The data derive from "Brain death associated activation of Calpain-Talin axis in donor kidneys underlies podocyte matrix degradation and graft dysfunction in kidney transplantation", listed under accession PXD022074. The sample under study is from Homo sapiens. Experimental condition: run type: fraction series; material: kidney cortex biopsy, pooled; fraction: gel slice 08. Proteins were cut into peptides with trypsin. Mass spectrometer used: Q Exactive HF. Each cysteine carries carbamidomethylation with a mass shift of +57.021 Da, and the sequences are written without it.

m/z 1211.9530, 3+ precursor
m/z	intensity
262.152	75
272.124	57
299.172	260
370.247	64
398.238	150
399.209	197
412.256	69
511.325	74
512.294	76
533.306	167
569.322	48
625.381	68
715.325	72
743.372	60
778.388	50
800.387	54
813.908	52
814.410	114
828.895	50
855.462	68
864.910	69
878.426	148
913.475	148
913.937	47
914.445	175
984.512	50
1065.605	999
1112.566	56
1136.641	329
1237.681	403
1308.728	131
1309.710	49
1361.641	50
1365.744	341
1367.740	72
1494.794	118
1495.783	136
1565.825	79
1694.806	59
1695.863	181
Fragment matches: y2 +SR 262.152 | y3 +H 399.209 | y4 +L 512.294 | y5 +L 625.381 | y7 +TE 855.462 | y9 +PL 1065.605 | y9++ 533.306 | y10 +A 1136.641 | y11 +T 1237.681 | y12 +A 1308.728 | y13 +G 1365.744 | y14 +E 1494.794 | y15 +A 1565.825 | b4 299.172 | b5 +V 398.238 | b6 +L 511.325 | b8 +CE 800.387 | b9 +L 913.475 | b10 +A 984.512 | b11 +Q 1112.566 | b15++ 778.388 | b16++ +A 813.908 | b17++ +E 878.426 | b18++ +A 913.937 | a5 370.247 | internal EAA 272.124
ID: VAAGVLCELAQDKEAAEAIEAEGATAPLTELLHSR
Posterior probability: 99%
Alternative assignments: none
Modified residues: only the fixed ones | Elemental formula: C155H257N43O55S | Precursor mass error: +0.4 ppm | Intensity explained: 78% | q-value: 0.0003 | Source protein: Catenin beta-1 (CTNNB1, P35222) | Location: 613-647 | Stretches of unproven order: V1-G4, C7-E8, D12-A15, I19-E20, P27-L28, T29-E30, S34-R35